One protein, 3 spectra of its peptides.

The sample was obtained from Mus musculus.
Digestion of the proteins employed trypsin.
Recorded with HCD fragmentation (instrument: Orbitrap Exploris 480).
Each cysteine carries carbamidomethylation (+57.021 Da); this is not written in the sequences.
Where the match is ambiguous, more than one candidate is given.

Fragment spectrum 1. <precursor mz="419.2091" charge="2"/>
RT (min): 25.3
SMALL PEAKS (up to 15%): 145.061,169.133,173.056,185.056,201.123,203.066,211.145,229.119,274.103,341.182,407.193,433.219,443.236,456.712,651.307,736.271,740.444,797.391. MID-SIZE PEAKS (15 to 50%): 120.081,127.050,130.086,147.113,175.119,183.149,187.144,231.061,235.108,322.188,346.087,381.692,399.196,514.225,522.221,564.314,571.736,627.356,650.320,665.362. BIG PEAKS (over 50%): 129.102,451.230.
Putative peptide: GDTIEFR
Reliability: 98%
Fragment assignments: 120.081: imm. F, 145.061: a2, 173.056: b2, 175.119: y1, 274.103: b3, 322.188: y2, 381.692: y6-H2O++, 433.219: y3-H2O, 451.230: y3, 564.314: y4, 665.362: y5

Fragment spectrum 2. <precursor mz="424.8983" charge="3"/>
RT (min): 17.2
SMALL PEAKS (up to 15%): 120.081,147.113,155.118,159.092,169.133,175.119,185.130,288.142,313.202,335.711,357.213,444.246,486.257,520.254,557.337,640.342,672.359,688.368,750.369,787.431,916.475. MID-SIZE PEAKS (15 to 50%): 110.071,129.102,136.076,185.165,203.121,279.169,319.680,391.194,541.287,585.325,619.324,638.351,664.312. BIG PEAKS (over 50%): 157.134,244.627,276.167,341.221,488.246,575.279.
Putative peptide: IDKEVISPDTR
Reliability: 99%
Fragment assignments: 175.119: y1, 244.627: y4++, 276.167: y2, 288.142: y5++, 357.213: b3, 391.194: y3, 486.257: b4, 488.246: y4, 575.279: y5, 585.325: b5, 688.368: y6, 787.431: y7, 916.475: y8

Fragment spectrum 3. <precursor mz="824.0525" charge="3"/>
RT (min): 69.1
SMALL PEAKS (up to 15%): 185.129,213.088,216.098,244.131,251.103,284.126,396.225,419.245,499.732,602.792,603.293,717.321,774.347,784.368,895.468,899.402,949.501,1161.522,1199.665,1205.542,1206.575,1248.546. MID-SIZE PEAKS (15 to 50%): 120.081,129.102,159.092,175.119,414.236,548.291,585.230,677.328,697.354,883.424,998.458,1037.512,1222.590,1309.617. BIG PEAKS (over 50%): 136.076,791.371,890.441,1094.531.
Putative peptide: VDKAPDAWDYSQGFVNEEMIR
Reliability: 99%
Fragment assignments: 120.081: imm. F, 136.076: imm. Y, 159.092: imm. W, 175.119: y1, 213.088: int. PD, 216.098: int. SQ, 244.131: int. DK, 251.103: int. YS, 284.126: int. APD, 396.225: b4-H2O, 414.236: b4, 419.245: y3, 499.732: b9++, 548.291: y4, 585.230: int. PDAWD, 602.792: y10-H2O++, 603.293: y10-NH3++, 677.328: y5, 697.354: b7, 717.321: b13++, 774.347: y6-NH3, 791.371: y6, 883.424: b8, 890.441: y7, 998.458: b9, 1037.512: y8, 1094.531: y9, 1161.522: b10, 1222.590: y10, 1248.546: b11, 1309.617: y11

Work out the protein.
NADH-cytochrome b5 reductase 3 (Cyb5r3, Q9DCN2).

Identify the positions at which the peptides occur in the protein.
IDKEVISPDTR (48-58), GDTIEFR (137-143), VDKAPDAWDYSQGFVNEEMIR (239-259).

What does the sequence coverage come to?
A total of 39 of 301 residues (13%).